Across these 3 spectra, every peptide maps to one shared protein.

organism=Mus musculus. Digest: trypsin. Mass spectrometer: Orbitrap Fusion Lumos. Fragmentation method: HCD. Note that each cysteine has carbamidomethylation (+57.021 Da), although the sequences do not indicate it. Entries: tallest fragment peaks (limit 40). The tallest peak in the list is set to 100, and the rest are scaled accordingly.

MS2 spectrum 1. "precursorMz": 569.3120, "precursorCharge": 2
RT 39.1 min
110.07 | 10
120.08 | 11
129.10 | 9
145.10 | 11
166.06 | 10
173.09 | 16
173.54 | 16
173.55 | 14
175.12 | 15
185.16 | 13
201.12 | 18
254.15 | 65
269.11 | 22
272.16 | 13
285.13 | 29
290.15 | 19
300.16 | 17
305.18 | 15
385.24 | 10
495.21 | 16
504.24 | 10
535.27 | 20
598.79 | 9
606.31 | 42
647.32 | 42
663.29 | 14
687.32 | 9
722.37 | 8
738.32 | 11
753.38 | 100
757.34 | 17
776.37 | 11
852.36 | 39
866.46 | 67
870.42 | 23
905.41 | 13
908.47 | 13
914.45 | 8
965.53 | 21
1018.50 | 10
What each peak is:
mz,ion
120.08,F immonium
129.10,y1-H2O
145.10,a2
173.09,b2
201.12,TV internal
254.15,b3-H2O
272.16,b3
305.18,y3
385.24,b4
535.27,y5
606.31,y6
753.38,y7
866.46,y8
965.53,y9
ID: ATVLFATETGK, probability 99%

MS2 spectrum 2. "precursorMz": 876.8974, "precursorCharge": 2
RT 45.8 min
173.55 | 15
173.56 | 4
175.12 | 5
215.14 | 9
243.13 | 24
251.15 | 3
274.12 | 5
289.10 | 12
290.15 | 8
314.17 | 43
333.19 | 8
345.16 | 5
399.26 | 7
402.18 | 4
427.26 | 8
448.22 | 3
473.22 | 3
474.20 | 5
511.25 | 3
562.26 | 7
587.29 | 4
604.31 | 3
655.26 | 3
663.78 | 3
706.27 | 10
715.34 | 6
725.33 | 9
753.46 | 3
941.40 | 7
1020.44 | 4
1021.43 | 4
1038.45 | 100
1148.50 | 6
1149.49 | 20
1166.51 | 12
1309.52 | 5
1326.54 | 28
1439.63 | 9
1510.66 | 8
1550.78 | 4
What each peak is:
mz,ion
215.14,a2
243.13,b2
274.12,LC internal
289.10,CQ internal
314.17,b3
333.19,y2
345.16,ALC internal
399.26,a4
402.18,LCQ internal
427.26,b4
448.22,y3
473.22,ALCQ internal
474.20,EALC internal
562.26,y4
587.29,b5
655.26,y10-NH3^2+
663.78,y10^2+
706.27,PSEYND internal
715.34,b6
725.33,y5
941.40,y7
1020.44,y8-H2O
1021.43,y8-NH3
1038.45,y8
1148.50,y9-H2O
1149.49,y9-NH3
1166.51,y9
1309.52,y10-NH3
1326.54,y10
1439.63,y11
1510.66,y12
ID: LEALCQPSEYNDWK, probability 99%

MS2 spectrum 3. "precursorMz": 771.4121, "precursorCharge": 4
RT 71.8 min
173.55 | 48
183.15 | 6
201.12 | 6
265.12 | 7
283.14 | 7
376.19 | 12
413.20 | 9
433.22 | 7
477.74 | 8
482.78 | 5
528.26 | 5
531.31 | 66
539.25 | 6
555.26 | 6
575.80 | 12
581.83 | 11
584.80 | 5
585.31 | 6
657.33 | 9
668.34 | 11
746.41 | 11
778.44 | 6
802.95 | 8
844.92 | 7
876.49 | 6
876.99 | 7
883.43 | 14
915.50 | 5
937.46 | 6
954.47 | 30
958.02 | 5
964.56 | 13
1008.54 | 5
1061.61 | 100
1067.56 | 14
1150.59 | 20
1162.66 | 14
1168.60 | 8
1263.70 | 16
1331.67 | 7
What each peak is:
mz,ion
183.15,a2
201.12,SL internal
265.12,TY internal
376.19,FLD internal
482.78,y8^2+
531.31,y9^2+
539.25,YFLD internal
555.26,b5
581.83,y10^2+
668.34,b6
746.41,y13^2+
802.95,y14^2+
876.49,y15^2+
876.99,y15^2+ isotope
883.43,b8
954.47,b9
958.02,y16^2+
964.56,y8
1008.54,y17^2+
1061.61,y9
1067.56,b10
1150.59,b11-H2O
1162.66,y10
1168.60,b11
1263.70,y11
1331.67,b12
ID: LPPCSLSQALTYFLDITTPPTQLQLHK, probability 95%

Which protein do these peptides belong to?
Nitric oxide synthase, inducible (Nos2, P29477).

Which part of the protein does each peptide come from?
ATVLFATETGK (533-543), LPPCSLSQALTYFLDITTPPTQLQLHK (813-839), LEALCQPSEYNDWK (853-866).

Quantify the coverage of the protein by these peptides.
The peptides include 52 of the 1144 residues of the protein (5%).